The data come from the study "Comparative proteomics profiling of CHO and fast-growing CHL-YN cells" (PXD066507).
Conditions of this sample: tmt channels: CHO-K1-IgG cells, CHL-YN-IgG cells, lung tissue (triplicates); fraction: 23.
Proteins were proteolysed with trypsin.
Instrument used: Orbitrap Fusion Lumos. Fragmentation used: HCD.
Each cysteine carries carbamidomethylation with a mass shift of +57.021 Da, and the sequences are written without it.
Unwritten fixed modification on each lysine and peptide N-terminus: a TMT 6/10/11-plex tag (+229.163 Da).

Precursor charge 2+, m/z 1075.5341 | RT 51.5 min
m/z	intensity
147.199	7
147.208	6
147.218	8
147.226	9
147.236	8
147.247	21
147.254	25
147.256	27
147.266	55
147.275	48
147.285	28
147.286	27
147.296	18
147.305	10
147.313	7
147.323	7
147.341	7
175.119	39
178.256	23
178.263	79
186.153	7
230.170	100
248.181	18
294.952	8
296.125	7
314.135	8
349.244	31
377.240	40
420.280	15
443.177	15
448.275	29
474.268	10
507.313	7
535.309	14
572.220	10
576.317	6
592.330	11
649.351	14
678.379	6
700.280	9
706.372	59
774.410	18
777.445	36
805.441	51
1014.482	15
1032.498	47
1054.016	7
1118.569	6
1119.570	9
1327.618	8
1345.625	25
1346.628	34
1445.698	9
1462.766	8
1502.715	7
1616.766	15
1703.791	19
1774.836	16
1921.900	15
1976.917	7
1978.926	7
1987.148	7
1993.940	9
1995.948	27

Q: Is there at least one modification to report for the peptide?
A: Nope.

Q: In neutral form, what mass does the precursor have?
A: The expression (m/z − 1.00728) × 2 evaluates to 2149.054 Da.

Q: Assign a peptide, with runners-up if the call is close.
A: FASGGGVPTDEEQATGLER
Confidence in the match: almost certain, 99%

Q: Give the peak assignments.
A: 175.119: y1; 230.170: cleaved tag; 296.125: int. PTD-H2O; 314.135: int. PTD; 349.244: a1; 377.240: b1; 420.280: a2; 443.177: int. PTDE; 448.275: b2; 474.268: y4; 507.313: a3; 535.309: b3; 572.220: int. PTDEE; 592.330: b4; 649.351: b5; 678.379: a6; 700.280: int. PTDEEQ; 706.372: b6; 774.410: y7; 777.445: a7; 805.441: b7; 1014.482: y9-H2O; 1032.498: y9; 1118.569: b10; 1327.618: y12-H2O; 1345.625: y12; 1346.628: y12 M+1